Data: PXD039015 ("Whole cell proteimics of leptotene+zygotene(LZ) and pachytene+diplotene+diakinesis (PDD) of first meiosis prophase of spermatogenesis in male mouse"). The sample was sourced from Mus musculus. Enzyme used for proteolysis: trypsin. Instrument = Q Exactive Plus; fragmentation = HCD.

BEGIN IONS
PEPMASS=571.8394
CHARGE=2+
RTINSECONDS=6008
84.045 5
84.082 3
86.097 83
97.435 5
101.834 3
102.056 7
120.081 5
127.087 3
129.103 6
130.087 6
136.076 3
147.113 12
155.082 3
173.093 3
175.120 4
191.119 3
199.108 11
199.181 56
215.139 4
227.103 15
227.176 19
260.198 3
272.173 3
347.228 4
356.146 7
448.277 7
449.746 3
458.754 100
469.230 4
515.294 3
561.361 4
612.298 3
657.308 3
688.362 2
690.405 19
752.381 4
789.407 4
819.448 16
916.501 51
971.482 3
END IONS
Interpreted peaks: 84.045 Imm-E-H2O | 84.082 Imm-K-NH3 | 86.097 Imm-L/I | 102.056 Imm-E | 129.103 y(1)-H2O | 130.087 y(1)-NH3 | 147.113 y(1) | 199.108 PE-CO internal | 199.181 a(2) | 215.139 IT internal | 227.103 PE internal | 227.176 b(2) | 260.198 y(2) | 347.228 y(3) | 356.146 PEE internal | 448.277 y(4) | 449.746 y(8)-H2O++ | 458.754 y(8)++ | 469.230 LPEE internal | 515.294 y(9)++ | 561.361 y(5) | 657.308 PEEITS internal | 690.405 y(6) | 819.448 y(7) | 916.501 y(8)
Candidate: ILPEEITSLK, confident, 99%
Modifications: none
Molecular formula: C52H91N11O17
Share of listed intensity explained: 90%
Bond coverage: 9 of 9
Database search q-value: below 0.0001
From protein: Leucine-rich repeat-containing protein 40 (Lrrc40, Q9CRC8)
Protein positions: 142-151
Order not fixed by the main ion series: none